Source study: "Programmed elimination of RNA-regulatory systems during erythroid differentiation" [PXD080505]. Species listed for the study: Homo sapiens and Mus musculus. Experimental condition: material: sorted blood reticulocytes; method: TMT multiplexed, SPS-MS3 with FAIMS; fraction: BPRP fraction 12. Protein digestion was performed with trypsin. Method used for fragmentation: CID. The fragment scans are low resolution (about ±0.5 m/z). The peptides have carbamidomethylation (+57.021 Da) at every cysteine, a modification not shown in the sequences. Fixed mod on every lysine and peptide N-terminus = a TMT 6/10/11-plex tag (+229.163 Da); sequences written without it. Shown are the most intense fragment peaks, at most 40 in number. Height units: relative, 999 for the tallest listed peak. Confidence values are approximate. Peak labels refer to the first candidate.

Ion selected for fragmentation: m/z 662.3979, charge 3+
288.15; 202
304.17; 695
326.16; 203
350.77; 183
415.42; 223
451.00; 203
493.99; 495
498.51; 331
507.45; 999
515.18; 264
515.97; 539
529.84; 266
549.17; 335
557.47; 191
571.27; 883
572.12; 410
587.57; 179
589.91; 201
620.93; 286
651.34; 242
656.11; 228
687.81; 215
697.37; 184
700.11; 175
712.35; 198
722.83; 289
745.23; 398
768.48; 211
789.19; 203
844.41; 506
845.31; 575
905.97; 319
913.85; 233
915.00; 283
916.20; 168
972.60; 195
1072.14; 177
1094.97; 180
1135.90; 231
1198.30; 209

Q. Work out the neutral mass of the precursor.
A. 1984.172 Da, the result of (m/z minus 1.00728) times 3.

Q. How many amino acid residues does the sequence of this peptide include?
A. Residue count: 13.

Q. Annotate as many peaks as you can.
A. 304.17 (y2 +ER), 745.23 (y6), 844.41 (y7 +V), 972.60 (y8 +Q), 700.11 (y12++), 587.57 (b1 +K), 350.77 (b2++ +L), 415.42 (b3++ +E), 451.00 (b4++ +A), 507.45 (b5++ +L), 571.27 (b6++ +Q), 620.93 (b7++ +V), 905.97 (b12++), 768.48 (b10-NH3++ or b10-H2O++)

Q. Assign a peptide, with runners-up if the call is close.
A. KLEALQVALQEER
Estimated probability: 99%

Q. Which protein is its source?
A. Centrobin (Cntrob, Q8CB62, Mus musculus), residues 342 to 354.

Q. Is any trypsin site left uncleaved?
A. No cut occurred after K1, so the count is 1.

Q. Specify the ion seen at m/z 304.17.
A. The ion at m/z 304.17 is y2, corresponding to the last 2 residues (ER), charge 1+.

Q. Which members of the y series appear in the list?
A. y2, y6, y7, y8 and y12.